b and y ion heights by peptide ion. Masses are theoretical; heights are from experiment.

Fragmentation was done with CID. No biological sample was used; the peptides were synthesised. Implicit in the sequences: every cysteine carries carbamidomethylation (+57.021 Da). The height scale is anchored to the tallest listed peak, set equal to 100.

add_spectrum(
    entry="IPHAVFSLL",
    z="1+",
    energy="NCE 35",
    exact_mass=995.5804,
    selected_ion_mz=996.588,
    mass_to_charge=np.array([332.218, 348.203, 419.240, 479.286, 518.309, 578.355, 649.392, 665.377, 752.409, 786.451, 865.493, 883.504]),
    abundance=np.array([1, 1, 4, 1, 14, 2, 1, 23, 20, 100, 97, 9]),
    annotation=["y3", "b3", "b4", "y4", "b5", "y5", "y6", "b6", "b7", "y7", "b8", "y8"]
)

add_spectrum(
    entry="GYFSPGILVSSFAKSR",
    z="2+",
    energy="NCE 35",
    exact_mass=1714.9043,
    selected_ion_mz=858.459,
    mass_to_charge=np.array([262.151, 368.160, 390.246, 441.246, 455.193, 461.283, 497.788, 552.245, 554.330, 582.840, 608.352, 609.267, 631.367, 674.883, 695.383, 722.351, 748.417, 771.404, 782.416, 835.435, 881.484, 934.503, 994.568, 1021.535, 1107.652, 1108.567, 1164.674, 1255.636, 1261.726, 1326.673, 1348.758, 1454.768, 1495.827, 1541.800]),
    abundance=np.array([2, 5, 3, 1, 7, 4, 1, 2, 3, 2, 7, 4, 100, 51, 13, 12, 29, 9, 46, 11, 39, 12, 65, 3, 7, 5, 12, 1, 69, 2, 10, 2, 2, 2]),
    annotation=["y2", "b3", "y3", "y8++", "b4", "y4", "y9++", "b5", "y10++", "y11++", "y5", "b6", "y12++", "y13++", "y6", "b7", "y14++", "b15++", "y7", "b8", "y8", "b9", "y9", "b10", "y10", "b11", "y11", "b12", "y12", "b13", "y13", "b14", "y14", "b15"]
)

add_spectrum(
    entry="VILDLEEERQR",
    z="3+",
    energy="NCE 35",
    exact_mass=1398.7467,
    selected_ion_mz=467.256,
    mass_to_charge=np.array([175.119, 213.160, 230.143, 294.664, 303.178, 326.244, 359.186, 423.707, 441.271, 459.279, 480.249, 537.762, 549.295, 554.355, 588.321, 594.304, 650.846, 683.397, 717.364, 812.440]),
    abundance=np.array([1, 7, 1, 1, 1, 1, 1, 1, 1, 1, 2, 7, 1, 1, 1, 100, 5, 1, 1, 1]),
    annotation=["y1", "b2", "y3++", "y4++", "y2", "b3", "y5++", "y6++", "b4", "y3", "y7++", "y8++", "b9++", "b5", "y4", "y9++", "y10++", "b6", "y5", "b7"]
)

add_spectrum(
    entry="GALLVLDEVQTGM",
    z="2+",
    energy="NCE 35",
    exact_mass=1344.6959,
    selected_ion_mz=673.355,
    mass_to_charge=np.array([207.080, 242.150, 308.127, 355.234, 436.186, 454.302, 535.254, 567.386, 664.297, 682.413, 779.324, 811.456, 892.408, 910.524, 991.477, 1038.583, 1104.561, 1139.631, 1196.652]),
    abundance=np.array([1, 7, 10, 15, 22, 55, 18, 66, 90, 6, 68, 25, 100, 34, 26, 28, 5, 12, 13]),
    annotation=["y2", "b3", "y3", "b4", "y4", "b5", "y5", "b6", "y6", "b7", "y7", "b8", "y8", "b9", "y9", "b10", "y10", "b11", "b12"]
)

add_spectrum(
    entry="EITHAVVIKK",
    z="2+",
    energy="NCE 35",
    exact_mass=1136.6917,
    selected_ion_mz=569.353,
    mass_to_charge=np.array([243.134, 275.208, 326.177, 329.237, 344.182, 388.292, 397.766, 448.290, 481.241, 487.360, 496.300, 504.832, 552.278, 586.429, 651.346, 657.466, 750.414, 794.525, 863.499, 895.572, 991.594, 1008.656]),
    abundance=np.array([5, 16, 7, 1, 3, 14, 23, 100, 11, 25, 19, 38, 65, 25, 18, 37, 33, 27, 50, 32, 38, 2]),
    annotation=["b2", "y2", "b6++", "y6++", "b3", "y3", "y7++", "y8++", "b4", "y4", "b9++", "y9++", "b5", "y5", "b6", "y6", "b7", "y7", "b8", "y8", "b9", "y9"]
)